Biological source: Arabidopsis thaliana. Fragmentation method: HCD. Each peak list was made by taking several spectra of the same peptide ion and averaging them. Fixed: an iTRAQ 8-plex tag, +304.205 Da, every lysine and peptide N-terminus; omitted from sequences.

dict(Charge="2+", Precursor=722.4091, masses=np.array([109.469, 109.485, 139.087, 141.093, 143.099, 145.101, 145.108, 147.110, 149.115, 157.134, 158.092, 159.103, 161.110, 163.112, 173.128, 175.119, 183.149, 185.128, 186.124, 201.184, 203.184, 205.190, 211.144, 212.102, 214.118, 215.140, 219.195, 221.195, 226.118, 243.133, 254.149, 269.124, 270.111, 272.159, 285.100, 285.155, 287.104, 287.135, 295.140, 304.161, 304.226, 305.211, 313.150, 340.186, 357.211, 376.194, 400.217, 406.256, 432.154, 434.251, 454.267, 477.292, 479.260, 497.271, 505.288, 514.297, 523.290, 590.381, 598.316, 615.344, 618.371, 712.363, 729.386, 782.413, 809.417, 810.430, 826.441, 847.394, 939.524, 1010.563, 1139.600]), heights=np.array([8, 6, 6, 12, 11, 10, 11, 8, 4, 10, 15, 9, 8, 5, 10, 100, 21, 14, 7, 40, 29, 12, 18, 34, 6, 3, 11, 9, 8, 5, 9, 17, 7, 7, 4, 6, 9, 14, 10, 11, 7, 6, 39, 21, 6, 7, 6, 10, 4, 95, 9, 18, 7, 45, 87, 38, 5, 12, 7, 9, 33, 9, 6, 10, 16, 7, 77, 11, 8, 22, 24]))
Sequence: EAIPNTPLER
Match confidence: 99%
Formula: C56[13C]7H106N17[15N]O20; Calculated mass: 1442.8036 Da; Explained intensity: 69%; Protein: Large ribosomal subunit protein uL14c (rpl14, P56792); Location: 45-54; Order not fixed by the main ion series: P7-L8
Peak labels: 175.119 (y1) | 304.161 (y2) | 514.297 (y4) | 615.344 (y5) | 729.386 (y6) | 826.441 (y7) | 939.524 (y8) | 1010.563 (y9) | 434.251 (b1) | 505.288 (b2) | 618.371 (b3) | 158.092 (y1-NH3) | 287.135 (y2-NH3) | 400.217 (y3-NH3) | 497.271 (y4-NH3) | 598.316 (y5-NH3) | 712.363 (y6-NH3) | 809.417 (y7-NH3) | 406.256 (a1) | 477.292 (a2) | 590.381 (a3) | 157.134 (internal AI-CO) | 183.149 (internal IP-CO) | 185.128 (internal AI) | 211.144 (internal IP) | 212.102 (internal PN) | 215.140 (internal LE-CO) | 243.133 (internal LE) | 295.140 (internal PNT-H2O) | 313.150 (internal PNT) | 340.186 (internal PLE) | 523.290 (internal PNTPL) | 305.211 (tag ion) | 810.430 (y7-NH3 13C)